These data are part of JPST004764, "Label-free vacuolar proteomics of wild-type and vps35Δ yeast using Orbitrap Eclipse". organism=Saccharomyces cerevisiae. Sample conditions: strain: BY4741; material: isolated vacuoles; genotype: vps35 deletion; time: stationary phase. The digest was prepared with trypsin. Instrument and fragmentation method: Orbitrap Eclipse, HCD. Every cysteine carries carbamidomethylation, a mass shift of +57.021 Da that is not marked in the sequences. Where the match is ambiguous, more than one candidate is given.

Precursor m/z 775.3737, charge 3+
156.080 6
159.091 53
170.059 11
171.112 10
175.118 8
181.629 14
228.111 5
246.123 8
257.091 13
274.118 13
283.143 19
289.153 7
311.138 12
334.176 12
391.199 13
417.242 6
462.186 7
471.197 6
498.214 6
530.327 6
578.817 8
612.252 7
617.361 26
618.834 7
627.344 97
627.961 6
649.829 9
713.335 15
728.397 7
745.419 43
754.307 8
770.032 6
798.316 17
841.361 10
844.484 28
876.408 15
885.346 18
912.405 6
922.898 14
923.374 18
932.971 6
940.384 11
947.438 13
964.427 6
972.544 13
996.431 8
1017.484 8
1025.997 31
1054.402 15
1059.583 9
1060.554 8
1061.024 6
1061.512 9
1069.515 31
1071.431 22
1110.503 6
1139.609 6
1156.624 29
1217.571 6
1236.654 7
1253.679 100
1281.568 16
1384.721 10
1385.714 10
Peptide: WSGENTQHMPPSQVQSLLER, probability 0.99
Modifications: none | Elemental formula: C99H154N30O33S | Error: -1.0 ppm | Explained intensity: 64% | Backbone bonds with an ion: 14 of 19 | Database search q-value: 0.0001 | From protein: Uncharacterized transporter YBR287W (YBR287W, P38355) | Position in protein: 179-198 | Precursor neutral mass: 2323.099 Da | Order taken from the database: G3-E4, N5-H8, L18-E19
Explained peaks: y1 at 175.118 | y3 at 417.242 | y4 at 530.327 | y5 at 617.361 | y6 at 745.419 | y7 at 844.484 | y8 at 972.544 | y9 at 1059.583 | y10 at 1156.624 | y10^2 at 578.817 | y11 at 1253.679 | y11^2 at 627.344 | y12 at 1384.721 | y16^2 at 932.971 | y18^2 at 1025.997 | y19^2 at 1069.515 | b2 at 274.118 | b8 at 940.384 | b9 at 1071.431 | y6-17 at 728.397 | y10-17 at 1139.609 | y11-17 at 1236.654 | y11-17^2 at 618.834 | y18-17^2 at 1017.484 | b8-17^2 at 462.186 | b9-17 at 1054.402 | a2 at 246.123 | int. TQHM at 498.214 | Imm-W at 159.091 | y12 M+1 at 1385.714